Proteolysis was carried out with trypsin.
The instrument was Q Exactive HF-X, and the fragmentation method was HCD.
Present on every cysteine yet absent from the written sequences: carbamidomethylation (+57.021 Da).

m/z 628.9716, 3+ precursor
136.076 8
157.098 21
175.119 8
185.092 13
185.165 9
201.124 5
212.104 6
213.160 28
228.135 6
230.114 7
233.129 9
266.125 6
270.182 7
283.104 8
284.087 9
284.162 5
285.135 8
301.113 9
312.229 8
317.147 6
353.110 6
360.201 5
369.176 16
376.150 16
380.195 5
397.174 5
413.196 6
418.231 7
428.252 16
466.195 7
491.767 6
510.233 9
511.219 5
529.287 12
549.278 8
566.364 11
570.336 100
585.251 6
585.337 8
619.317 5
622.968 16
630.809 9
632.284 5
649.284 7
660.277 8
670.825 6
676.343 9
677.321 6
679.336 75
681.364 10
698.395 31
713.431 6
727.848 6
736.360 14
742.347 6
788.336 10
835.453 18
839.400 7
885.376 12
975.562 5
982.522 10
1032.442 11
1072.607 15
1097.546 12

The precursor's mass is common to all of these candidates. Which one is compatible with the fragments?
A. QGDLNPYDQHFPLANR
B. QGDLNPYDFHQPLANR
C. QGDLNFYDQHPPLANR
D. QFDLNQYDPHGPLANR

The answer is B.

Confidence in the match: confident
Peak identities:
175.119,y1
360.201,y3
570.336,y5
698.395,y6
835.453,y7
418.231,y7^2
982.522,y8
491.767,y8^2
1097.546,y9
549.278,y9^2
630.809,y10^2
679.336,y11^2
736.360,y12^2
301.113,b3
681.364,y6-NH3
670.825,y11-NH3^2
727.848,y12-NH3^2
283.104,b3-H2O
284.087,b3-NH3
397.174,b4-NH3
510.233,b5-H2O
511.219,b5-NH3
885.376,b8-H2O
1032.442,b9-H2O
585.251,b10-H2O^2
649.284,b11-H2O^2
622.968,precursor-H2O^3
212.104,int. NP
228.135,int. LN
266.125,int. HQ
285.135,int. FH
376.150,int. PYD
413.196,int. FHQ
660.277,int. PYDFH
788.336,int. PYDFHQ
136.076,Imm-Y